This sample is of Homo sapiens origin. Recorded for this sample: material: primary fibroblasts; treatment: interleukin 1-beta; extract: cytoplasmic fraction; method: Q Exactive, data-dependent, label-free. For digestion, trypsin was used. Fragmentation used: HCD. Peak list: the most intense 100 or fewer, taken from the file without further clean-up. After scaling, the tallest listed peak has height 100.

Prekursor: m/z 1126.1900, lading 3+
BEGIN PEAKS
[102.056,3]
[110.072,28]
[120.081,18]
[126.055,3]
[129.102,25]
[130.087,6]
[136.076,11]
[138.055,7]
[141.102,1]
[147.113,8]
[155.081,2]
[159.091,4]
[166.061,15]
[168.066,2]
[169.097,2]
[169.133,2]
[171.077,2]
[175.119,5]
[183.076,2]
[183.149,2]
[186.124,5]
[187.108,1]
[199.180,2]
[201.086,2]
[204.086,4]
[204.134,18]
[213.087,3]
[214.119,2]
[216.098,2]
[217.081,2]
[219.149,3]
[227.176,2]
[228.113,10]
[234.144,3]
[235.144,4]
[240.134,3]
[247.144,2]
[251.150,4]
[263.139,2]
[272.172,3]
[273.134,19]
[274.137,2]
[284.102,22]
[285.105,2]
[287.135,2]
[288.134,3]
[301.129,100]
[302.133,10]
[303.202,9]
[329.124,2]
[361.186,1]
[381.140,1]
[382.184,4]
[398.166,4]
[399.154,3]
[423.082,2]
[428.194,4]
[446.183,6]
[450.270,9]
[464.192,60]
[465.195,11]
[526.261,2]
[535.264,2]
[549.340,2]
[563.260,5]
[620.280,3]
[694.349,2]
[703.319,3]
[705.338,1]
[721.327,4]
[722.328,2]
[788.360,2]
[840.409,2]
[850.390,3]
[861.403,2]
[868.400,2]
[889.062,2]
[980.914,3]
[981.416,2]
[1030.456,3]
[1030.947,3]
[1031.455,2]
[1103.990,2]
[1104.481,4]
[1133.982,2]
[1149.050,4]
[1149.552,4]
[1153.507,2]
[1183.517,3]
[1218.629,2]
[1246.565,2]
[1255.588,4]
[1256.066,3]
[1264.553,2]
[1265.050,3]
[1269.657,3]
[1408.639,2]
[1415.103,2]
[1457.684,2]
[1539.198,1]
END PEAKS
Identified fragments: 147.113 = y1 +K, 204.134 = y2 +G, 303.202 = y3 +V, 450.270 = y4 +F, 549.340 = y5 +V, 1269.657 = y11, 861.403 = y15²⁺, 1149.050 = y20²⁺, 301.129 = b2 +YH, 464.192 = b3 +Y, 563.260 = b4 +V, 620.280 = b5 +G, 721.327 = b6 +T, 868.400 = b7 +F, 129.102 = y1-H2O, 130.087 = y1-NH3, 186.124 = y2-H2O, 187.108 = y2-NH3, 1246.565 = y22-NH3²⁺, 446.183 = b3-H2O, 703.319 = b6-H2O, 850.390 = b7-H2O, 273.134 = a2, 535.264 = a4, 213.087 = internal PD, 214.119 = internal NV, 219.149 = internal VF-CO, 235.144 = internal YV-CO, 247.144 = internal VF, 263.139 = internal YV, 361.186 = internal FNV, 398.166 = internal PDGQ, 526.261 = internal PDGQK, 110.072 = Imm-H, 120.081 = Imm-F, 136.076 = Imm-Y, 274.137 = a2 iso1, 302.133 = b2 iso1, 465.195 = b3 iso1, 722.328 = b6 iso1, 1149.552 = y20²⁺ iso1
Rank 1: YHYVGTFPDGQKFDSSYDRDSTFNVFVGK
Probability correct: 0.99
Chemical formula: C155H214N38O48
Calculated mass: 3375.5473 Da
Matched intensity: 68%
From protein: Peptidyl-prolyl cis-trans isomerase FKBP9 (FKBP9, O95302)
Residues the ladder does not order: Y1-H2, P8-D9, G10-D14, S15-D18, R19-N24